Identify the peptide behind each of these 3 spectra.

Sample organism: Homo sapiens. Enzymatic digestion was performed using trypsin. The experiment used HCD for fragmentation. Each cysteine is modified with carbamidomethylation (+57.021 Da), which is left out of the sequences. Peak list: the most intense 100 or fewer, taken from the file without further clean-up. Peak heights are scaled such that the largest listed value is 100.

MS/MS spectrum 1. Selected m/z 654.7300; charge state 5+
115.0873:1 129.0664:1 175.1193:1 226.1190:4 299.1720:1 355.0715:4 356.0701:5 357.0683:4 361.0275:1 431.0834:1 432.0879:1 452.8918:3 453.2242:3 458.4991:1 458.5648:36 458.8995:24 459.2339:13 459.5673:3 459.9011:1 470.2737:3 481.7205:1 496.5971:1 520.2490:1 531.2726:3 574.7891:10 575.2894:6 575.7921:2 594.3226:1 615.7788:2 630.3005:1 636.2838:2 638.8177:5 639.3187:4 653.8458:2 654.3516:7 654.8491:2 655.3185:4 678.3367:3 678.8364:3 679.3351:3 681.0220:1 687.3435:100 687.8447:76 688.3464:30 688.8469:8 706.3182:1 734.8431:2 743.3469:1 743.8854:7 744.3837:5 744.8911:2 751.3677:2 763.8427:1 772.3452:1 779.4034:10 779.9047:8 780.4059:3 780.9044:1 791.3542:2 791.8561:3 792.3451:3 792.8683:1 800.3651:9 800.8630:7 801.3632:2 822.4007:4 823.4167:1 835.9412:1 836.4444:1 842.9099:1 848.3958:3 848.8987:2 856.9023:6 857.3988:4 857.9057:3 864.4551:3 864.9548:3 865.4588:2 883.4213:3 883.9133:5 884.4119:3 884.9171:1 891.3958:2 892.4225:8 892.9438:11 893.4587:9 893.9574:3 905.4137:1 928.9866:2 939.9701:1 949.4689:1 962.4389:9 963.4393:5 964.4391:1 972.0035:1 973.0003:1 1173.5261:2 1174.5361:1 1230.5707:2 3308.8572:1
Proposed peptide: GAQGEPHDVAPNGPSAGGLAIPQSSSSSSRPPTR
Estimated confidence: good, 90%
PTMs: none; Explained intensity: 84%; Protein match: Serine/threonine-protein kinase PAK 4 (PAK4, O96013); Location: 219-252
Fragment assignments:
b2: 129.0664
y1: 175.1193
internal PQ: 226.1190
internal AGGL: 299.1720
y13+++: 458.5648
y13+++ iso1: 458.8995
y13+++ iso2: 459.2339
y13+++ iso3: 459.5673
y4: 470.2737
b10++: 481.7205
internal PHDVA: 520.2490
y10++: 531.2726
y11++: 574.7891
y11++ iso1: 575.2894
y11++ iso2: 575.7921
b13++: 615.7788
y12-NH3++: 630.3005
y12++: 638.8177
y12++ iso1: 639.3187
y13-H2O++: 678.3367
y13-H2O++ iso1: 678.8364
y13-H2O++ iso2: 679.3351
y13++: 687.3435
y13++ iso1: 687.8447
y13++ iso2: 688.3464
y13++ iso3: 688.8469
b16++: 743.3469
y14++: 743.8854
y14++ iso1: 744.3837
y14++ iso2: 744.8911
y15++: 779.4034
y15++ iso1: 779.9047
y15++ iso2: 780.4059
y15++ iso3: 780.9044
b18-H2O++: 791.3542
b18-NH3++: 791.8561
b18++: 800.3651
b18++ iso1: 800.8630
b18++ iso2: 801.3632
y16++: 835.9412
y16++ iso1: 836.4444
b19-NH3++: 848.3958
b19-NH3++ iso1: 848.8987
b19++: 856.9023
b19++ iso1: 857.3988
b19++ iso2: 857.9057
y17++: 864.4551
y17++ iso1: 864.9548
y17++ iso2: 865.4588
b20-H2O++: 883.4213
b20-NH3++: 883.9133
b20-NH3++ iso1: 884.4119
b20-NH3++ iso2: 884.9171
b9: 891.3958
b20++: 892.4225
b21-H2O++: 939.9701
b10: 962.4389
b10 iso1: 963.4393
b10 iso2: 964.4391
y20++: 972.0035
b12: 1173.5261
b12 iso1: 1174.5361

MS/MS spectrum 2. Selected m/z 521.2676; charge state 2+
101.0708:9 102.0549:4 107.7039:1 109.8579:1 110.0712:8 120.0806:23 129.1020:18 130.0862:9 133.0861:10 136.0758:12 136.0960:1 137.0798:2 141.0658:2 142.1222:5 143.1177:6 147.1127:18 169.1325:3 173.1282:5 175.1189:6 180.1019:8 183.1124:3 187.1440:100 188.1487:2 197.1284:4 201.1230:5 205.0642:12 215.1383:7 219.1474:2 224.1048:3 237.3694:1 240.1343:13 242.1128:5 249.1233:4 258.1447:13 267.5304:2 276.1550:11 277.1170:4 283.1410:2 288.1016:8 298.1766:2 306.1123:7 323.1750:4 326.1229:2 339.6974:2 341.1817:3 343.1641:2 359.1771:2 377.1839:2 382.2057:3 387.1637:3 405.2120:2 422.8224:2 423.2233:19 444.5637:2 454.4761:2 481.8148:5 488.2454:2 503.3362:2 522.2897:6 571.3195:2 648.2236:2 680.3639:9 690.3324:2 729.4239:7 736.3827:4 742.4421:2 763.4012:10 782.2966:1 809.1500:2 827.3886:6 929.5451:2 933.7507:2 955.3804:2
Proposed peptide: TLM[+15.9949]GTVFEK
Estimated confidence: firm, 99%
PTMs: oxidation on M3; Explained intensity: 64%; Protein match: BPI fold-containing family B member 2 (BPIFB2, Q8N4F0); Location: 404-412
Fragment assignments:
imm(E): 102.0549
imm(F): 120.0806
y1-H2O: 129.1020
y1-NH3: 130.0862
y1: 147.1127
internal TV-CO: 173.1282
internal TV-H2O: 183.1124
a2: 187.1440
a2 iso1: 188.1487
b2-H2O: 197.1284
internal TV: 201.1230
internal M[+15.9949]G: 205.0642
b2: 215.1383
internal FE-CO: 249.1233
y2-H2O: 258.1447
y2: 276.1550
internal FE: 277.1170
internal M[+15.9949]GT-H2O: 288.1016
b3-CH4SO: 298.1766
internal M[+15.9949]GT: 306.1123
y3-H2O: 405.2120
y3: 423.2233
y6: 680.3639
y7-CH4SO: 763.4012
y7: 827.3886

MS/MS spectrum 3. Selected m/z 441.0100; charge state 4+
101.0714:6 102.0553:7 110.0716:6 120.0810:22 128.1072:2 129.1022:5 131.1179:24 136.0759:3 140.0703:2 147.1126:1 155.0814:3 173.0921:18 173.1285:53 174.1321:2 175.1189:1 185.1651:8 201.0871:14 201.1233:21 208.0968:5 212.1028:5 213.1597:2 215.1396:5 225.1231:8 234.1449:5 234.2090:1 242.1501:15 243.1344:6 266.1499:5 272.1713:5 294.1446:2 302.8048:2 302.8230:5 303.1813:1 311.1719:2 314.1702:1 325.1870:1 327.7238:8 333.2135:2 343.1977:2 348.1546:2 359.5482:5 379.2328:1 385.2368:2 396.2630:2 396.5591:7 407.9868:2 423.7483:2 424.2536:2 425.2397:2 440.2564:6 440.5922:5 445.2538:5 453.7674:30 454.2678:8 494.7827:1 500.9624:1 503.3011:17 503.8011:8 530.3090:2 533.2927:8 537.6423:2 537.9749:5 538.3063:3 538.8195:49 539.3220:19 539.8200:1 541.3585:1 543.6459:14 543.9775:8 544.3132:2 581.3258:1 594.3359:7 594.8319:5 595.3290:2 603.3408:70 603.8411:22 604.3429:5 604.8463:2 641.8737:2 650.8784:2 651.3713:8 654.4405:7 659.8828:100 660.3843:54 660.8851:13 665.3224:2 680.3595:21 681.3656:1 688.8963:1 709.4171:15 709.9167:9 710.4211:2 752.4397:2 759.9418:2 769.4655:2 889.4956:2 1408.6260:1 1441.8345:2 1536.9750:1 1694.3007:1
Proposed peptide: LQTVLEAVHDLLRPR isolated at M+1
Estimated confidence: good, 90%
PTMs: none; Explained intensity: 77%; Protein match: Beta-parvin (PARVB, Q9HBI1); Location: 149-163
Fragment assignments:
imm(Q): 101.0714
imm(E): 102.0553
imm(H): 110.0716
internal EA-CO: 173.0921
internal TV-CO: 173.1285
internal TV-CO iso1: 174.1321
y1: 175.1189
internal VL-CO: 185.1651
internal EA: 201.0871
internal TV: 201.1233
internal VL: 213.1597
internal LE-CO: 215.1396
b2-NH3: 225.1231
b2: 242.1501
internal LE: 243.1344
y2: 272.1713
internal LEA: 314.1702
b3-H2O: 325.1870
y5++: 327.7238
b3: 343.1977
y9+++: 359.5482
y6++: 385.2368
b4-H2O: 424.2536
b4-NH3: 425.2397
y7-NH3++: 445.2538
y7++: 453.7674
y7++ iso1: 454.2678
y8-NH3++: 494.7827
y8++: 503.3011
y8++ iso1: 503.8011
y9-NH3++: 530.3090
y9++: 538.8195
y9++ iso1: 539.3220
y9++ iso2: 539.8200
y4: 541.3585
y10-H2O++: 594.3359
y10-H2O++ iso1: 594.8319
y10-H2O++ iso2: 595.3290
y10++: 603.3408
y10++ iso1: 603.8411
y10++ iso2: 604.3429
y10++ iso3: 604.8463
y11-H2O++: 650.8784
y11-NH3++: 651.3713
y5: 654.4405
y11++: 659.8828
y11++ iso1: 660.3843
y11++ iso2: 660.8851
y12++: 709.4171
y12++ iso1: 709.9167
y12++ iso2: 710.4211
y6-NH3: 752.4397
y13++: 759.9418
y6: 769.4655
y7-NH3: 889.4956